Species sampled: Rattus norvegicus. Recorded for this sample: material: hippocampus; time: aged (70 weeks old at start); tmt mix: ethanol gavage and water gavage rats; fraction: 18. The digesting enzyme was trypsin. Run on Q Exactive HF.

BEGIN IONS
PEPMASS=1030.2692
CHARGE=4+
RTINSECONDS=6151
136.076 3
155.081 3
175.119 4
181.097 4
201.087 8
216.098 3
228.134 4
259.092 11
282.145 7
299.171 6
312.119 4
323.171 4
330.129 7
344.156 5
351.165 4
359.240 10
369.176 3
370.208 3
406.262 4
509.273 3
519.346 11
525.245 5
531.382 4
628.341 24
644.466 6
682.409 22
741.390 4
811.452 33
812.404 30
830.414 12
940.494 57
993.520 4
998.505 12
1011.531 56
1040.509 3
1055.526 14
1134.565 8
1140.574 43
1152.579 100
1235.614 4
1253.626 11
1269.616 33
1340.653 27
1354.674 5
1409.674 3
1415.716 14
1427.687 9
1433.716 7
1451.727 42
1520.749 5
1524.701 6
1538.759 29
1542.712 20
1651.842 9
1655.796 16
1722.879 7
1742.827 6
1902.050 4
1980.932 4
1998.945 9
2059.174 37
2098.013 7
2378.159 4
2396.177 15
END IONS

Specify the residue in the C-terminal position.
Arginine, written R.

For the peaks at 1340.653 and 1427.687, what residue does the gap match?
A gap of 87.034 fits serine (S), residue mass 87.032.

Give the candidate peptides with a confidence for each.
1. [TMTpro]-TLYEEAEEASDISQQVANLAISPTTPGPAW[Oxidation]PGDALR (confidence 85%)

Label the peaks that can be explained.
Y immonium at 136.076 | int PG at 155.081 | y1 at 175.119 | int EA at 201.087 | int SQ at 216.098 | int QV at 228.134 | int EE at 259.092 | int QVA at 299.171 | int EEA-H2O at 312.119 | int PGPA at 323.171 | int EEA at 330.129 | int SQQ at 344.156 | y3 at 359.240 | int ANLA at 370.208 | b1 at 406.262 | b2 at 519.346 | int PGPAW[Oxidation] at 525.245 | y6 at 628.341 | b3 at 682.409 | b4 at 811.452 | y7-H2O at 812.404 | y7 at 830.414 | b5 at 940.494 | b6-H2O at 993.520 | y9 at 998.505 | b6 at 1011.531 | y10 at 1055.526 | y11-H2O at 1134.565 | b7 at 1140.574 | y11 at 1152.579 | y12-H2O at 1235.614 | y12 at 1253.626 | b8 at 1269.616 | b9 at 1340.653 | y13 at 1354.674 | b10-H2O at 1409.674 | b10 at 1427.687 | y14-H2O at 1433.716 | y14 at 1451.727 | y15-H2O at 1520.749 | b11-H2O at 1524.701 | y15 at 1538.759 | b11 at 1542.712 | y16 at 1651.842 | b12 at 1655.796 | y17 at 1722.879 | b13 at 1742.827 | b15-H2O at 1980.932 | b15 at 1998.945 | b16 at 2098.013 | b19-H2O at 2378.159 | b19 at 2396.177

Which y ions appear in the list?
y1, y3, y6, y7, y9, y10, y11, y12, y13, y14, y15, y16 and y17.